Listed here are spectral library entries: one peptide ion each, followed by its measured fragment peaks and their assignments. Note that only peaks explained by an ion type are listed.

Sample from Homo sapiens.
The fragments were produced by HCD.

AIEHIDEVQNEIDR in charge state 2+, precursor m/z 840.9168
110.071, 232 Imm-H
157.134, 127 a2
175.119, 297 y1
185.129, 85 b2
249.098, 101 int EH-H2O
251.152, 46 int HI
267.110, 212 int EH
380.192, 196 int IEH
403.229, 103 y3
423.235, 98 a4
451.231, 733 b4
536.320, 214 a5
564.315, 306 b5
646.318, 114 y5
679.342, 116 b6
684.329, 566 y11++
739.846, 63 y12-H2O++
774.376, 232 y6
808.378, 129 b7
832.405, 62 p-NH3++
873.445, 236 y7
1002.483, 251 y8
1100.488, 75 y9-NH3
1117.516, 999 y9
1230.604, 562 y10
1367.658, 114 y11
P(correct): 99%

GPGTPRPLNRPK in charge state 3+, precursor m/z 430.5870
127.087, 309 a2
129.103, 20 y1-H2O
155.082, 144 b2
159.077, 13 int GT
212.104, 36 b3
244.166, 22 y2
254.162, 39 int PR
256.129, 12 int PGT
285.156, 22 a4
295.141, 34 b4-H2O
313.151, 25 b4
411.580, 162 y11+++
424.583, 47 p-H2O+++
480.792, 66 y8-NH3++
489.305, 473 y8++
514.306, 13 y4
531.319, 19 y9-NH3++
539.829, 99 y9++
559.335, 390 y10-H2O++
568.340, 999 y10++
616.866, 30 y11++
707.421, 23 y6-NH3
724.447, 108 y6
960.575, 13 y8-NH3
P(correct): 99%